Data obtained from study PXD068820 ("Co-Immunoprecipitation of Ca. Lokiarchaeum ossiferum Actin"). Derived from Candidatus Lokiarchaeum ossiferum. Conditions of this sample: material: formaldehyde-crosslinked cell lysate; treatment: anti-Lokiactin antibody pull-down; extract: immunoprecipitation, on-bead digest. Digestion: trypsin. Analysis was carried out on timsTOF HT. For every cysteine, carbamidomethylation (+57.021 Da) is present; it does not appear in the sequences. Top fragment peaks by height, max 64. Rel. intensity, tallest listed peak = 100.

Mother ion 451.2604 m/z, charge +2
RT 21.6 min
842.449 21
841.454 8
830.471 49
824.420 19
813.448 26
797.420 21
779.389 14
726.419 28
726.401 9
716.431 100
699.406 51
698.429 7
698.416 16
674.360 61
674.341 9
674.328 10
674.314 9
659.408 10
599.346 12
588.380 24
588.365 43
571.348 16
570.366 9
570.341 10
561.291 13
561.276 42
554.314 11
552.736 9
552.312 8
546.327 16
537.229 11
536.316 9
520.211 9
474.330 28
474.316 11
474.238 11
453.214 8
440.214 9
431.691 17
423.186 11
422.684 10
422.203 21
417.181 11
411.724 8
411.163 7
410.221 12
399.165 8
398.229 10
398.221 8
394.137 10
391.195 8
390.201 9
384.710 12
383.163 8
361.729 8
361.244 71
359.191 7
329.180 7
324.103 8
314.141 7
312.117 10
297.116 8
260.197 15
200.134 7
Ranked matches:
* ANQNITLK (near certain)
Calculated mass: 900.5029 Da
Precursor mass error: +3.7 ppm
Intensity explained: 41%
Backbone bonds with an ion: 6 of 7
Protein: Chromosome partition protein Smc (NEF87_003143, A0ABY6HTL7)
Protein positions: 56-63
Explained peaks: 260.197 y2 | 361.244 y3 | 474.330 y4 | 588.365 y5 | 716.431 y6 | 830.471 y7 | 314.141 b3 | 570.366 y5-H2O | 571.348 y5-NH3 | 698.416 y6-H2O | 699.406 y6-NH3 | 813.448 y7-NH3 | 297.116 b3-NH3 | 411.163 b4-NH3 | 329.180 internal NIT